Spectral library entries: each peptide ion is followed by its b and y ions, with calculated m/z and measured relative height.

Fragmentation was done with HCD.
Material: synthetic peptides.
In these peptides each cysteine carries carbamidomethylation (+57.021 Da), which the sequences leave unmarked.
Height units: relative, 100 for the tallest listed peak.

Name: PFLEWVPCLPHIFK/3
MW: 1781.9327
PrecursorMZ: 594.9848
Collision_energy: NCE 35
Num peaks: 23
147.1128 14 y1
204.1363 1 y3^2
245.1284 62 b2
272.6657 1 y4^2
294.1812 22 y2
321.1921 8 y5^2
358.2125 34 b3
407.2653 15 y3
457.7495 2 y7^2
487.2551 76 b4
506.2758 77 y8^2
555.8101 2 y9^2
641.3770 81 y5
673.3344 59 b5
754.4610 18 y6
772.4028 25 b6
843.4473 2 y13^2
869.4556 1 b7
914.4917 21 y7
1011.5444 100 y8
1029.4862 2 b8
1110.6128 4 y9
1296.6921 1 y10

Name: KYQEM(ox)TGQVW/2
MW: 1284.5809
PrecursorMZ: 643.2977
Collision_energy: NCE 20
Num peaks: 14
205.0972 89 y1
304.1656 54 y2
399.1786 2 b6^2
420.2242 6 b3
489.2456 3 y4
491.7186 26 b8^2
541.2527 39 b9^2
549.2667 4 b4
696.3021 5 b5
797.3498 7 b6
854.3713 6 b7
866.3713 2 y7
982.4299 80 b8
1081.4983 100 b9

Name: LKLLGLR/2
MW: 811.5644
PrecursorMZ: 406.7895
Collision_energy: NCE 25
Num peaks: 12
175.1190 2 y1
242.1863 17 b2
288.2030 1 y2
345.2245 12 y3
350.2474 24 y6^2
355.2704 7 b3
458.3085 26 y4
468.3544 1 b4
525.3759 1 b5
571.3926 100 y5
638.4600 1 b6
699.4875 7 y6

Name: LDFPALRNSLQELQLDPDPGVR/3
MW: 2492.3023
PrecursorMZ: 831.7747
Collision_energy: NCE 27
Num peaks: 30
175.1190 4 y1
229.1183 9 b2
320.6743 4 y6^2
376.1867 3 b3
428.2616 100 y4
498.7591 2 y9^2
543.2885 2 y5
628.3433 6 b11^2
640.3413 67 y6
683.8517 3 y12^2
692.8646 25 b12^2
740.3937 5 y13^2
749.4066 8 b13^2
755.3682 29 y7
813.4359 12 b14^2
868.4523 33 y8
869.9780 7 b15^2
927.4915 4 b16^2
927.5047 4 b8
996.5109 25 y9
1014.5367 5 b9
1059.5687 13 y19^2
1109.5950 7 y10
1127.6207 14 b10
1133.1029 8 y20^2
1190.6165 3 y21^2
1238.6376 4 y11
1255.6793 9 b11
1384.7219 12 b12
1497.8060 8 b13

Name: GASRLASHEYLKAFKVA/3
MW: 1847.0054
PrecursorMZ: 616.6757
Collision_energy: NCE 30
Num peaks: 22
189.1234 36 y2
317.2183 10 y3
390.7092 37 b8^2
455.2305 100 b9^2
464.2867 3 y4
534.8080 5 y9^2
535.3239 9 y5
536.7621 50 b10^2
556.3202 5 b6
593.3042 34 b11^2
643.3522 20 b7
657.3517 17 b12^2
663.4188 12 y6
692.8702 28 b13^2
766.4044 31 b14^2
776.5029 5 y7
780.4111 20 b8
830.4519 30 b15^2
909.4537 10 b9
939.5662 10 y8
1068.6088 6 y9
1185.6011 6 b11

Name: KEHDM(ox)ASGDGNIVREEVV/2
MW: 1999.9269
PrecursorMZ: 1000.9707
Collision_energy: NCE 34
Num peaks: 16
258.1448 10 b2
395.2037 44 b3
510.2307 37 b4
579.7277 10 b11^2
631.3409 30 y5
728.3032 12 b6
730.4094 27 y6
872.4020 65 y16^2
892.8970 28 b16^2
942.4313 11 b17^2
987.3836 18 b9
1014.5579 100 y9
1129.5848 17 y10
1186.6062 28 y11
1273.6383 40 y12
1344.6754 24 y13

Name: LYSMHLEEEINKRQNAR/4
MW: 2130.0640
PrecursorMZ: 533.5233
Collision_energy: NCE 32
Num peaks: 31
175.1190 5 y1
246.1561 1 y2
277.1547 9 b2
316.6467 1 b5^2
322.6830 1 y5^2
360.1990 1 y3
364.1867 1 b3
373.1887 1 b6^2
376.8793 1 y9^3
386.7305 2 y6^2
419.8935 1 y10^3
443.7519 3 y7^2
462.9077 1 y11^3
488.2576 2 y4
500.2939 13 y8^2
500.6024 1 y12^3
546.2886 99 y13^3
564.8152 12 y9^2
589.9688 18 y14^3
591.2980 1 b14^3
618.9795 100 y15^3
629.3365 22 y10^2
632.2861 4 b5
644.3587 1 y5
673.3339 92 y16^3
693.8578 59 y11^2
744.3636 1 b12^2
750.3999 71 y12^2
818.9293 25 y13^2
884.4496 5 y14^2
927.9656 2 y15^2

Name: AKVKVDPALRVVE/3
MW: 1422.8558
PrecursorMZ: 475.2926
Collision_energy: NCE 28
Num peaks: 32
148.0604 33 y1
200.1394 19 b2
247.1288 6 y2
263.6892 1 b5^2
299.2078 6 b3
308.1949 1 y5^2
321.2027 100 b6^2
346.1973 1 y3
369.7291 15 b7^2
392.2398 62 y7^2
405.2476 23 b8^2
427.3027 3 b4
449.7533 2 y8^2
461.7896 2 b9^2
499.2875 1 y9^2
502.2984 16 y4
526.3712 6 b5
539.8402 12 b10^2
563.3350 8 y10^2
589.3744 27 b11^2
612.8691 55 y11^2
615.3824 55 y5
638.9086 45 b12^2
641.3981 25 b6
676.9166 8 y12^2
686.4196 18 y6
738.4509 1 b7
783.4723 67 y7
809.4880 5 b8
898.4993 5 y8
997.5677 6 y9
1078.6731 1 b10

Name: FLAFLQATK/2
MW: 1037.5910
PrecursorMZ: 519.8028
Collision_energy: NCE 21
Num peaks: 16
147.1128 2 y1
248.1605 2 y2
261.1598 45 b2
319.1976 2 y3
332.1969 11 b3
389.7265 2 y7^2
446.2686 3 y8^2
447.2562 4 y4
479.2653 3 b4
560.3402 10 y5
592.3494 2 b5
707.4086 20 y6
720.4079 1 b6
778.4457 100 y7
791.4450 2 b7
891.5298 6 y8

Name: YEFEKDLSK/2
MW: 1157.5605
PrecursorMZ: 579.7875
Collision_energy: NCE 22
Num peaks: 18
147.1128 19 y1
234.1448 16 y2
293.1132 100 b2
347.2289 38 y3
433.7346 58 y7^2
440.1816 8 b3
462.2558 9 y4
498.2558 29 y8^2
506.7347 1 b8^2
569.2242 7 b4
590.3508 17 y5
697.3192 2 b5
719.3934 17 y6
812.3461 17 b6
866.4618 69 y7
925.4302 5 b7
995.5044 7 y8
1012.4622 8 b8

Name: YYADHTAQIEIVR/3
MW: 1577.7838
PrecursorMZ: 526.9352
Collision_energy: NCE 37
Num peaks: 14
175.1190 86 y1
274.1874 13 y2
387.2714 27 y3
516.3140 75 y4
533.8038 30 y9^2
629.3981 52 y5
708.3675 22 y12^2
751.3046 8 b6
757.4567 40 y6
828.4938 92 y7
929.5414 100 y8
950.4003 14 b8
1066.6003 11 y9
1181.6273 8 y10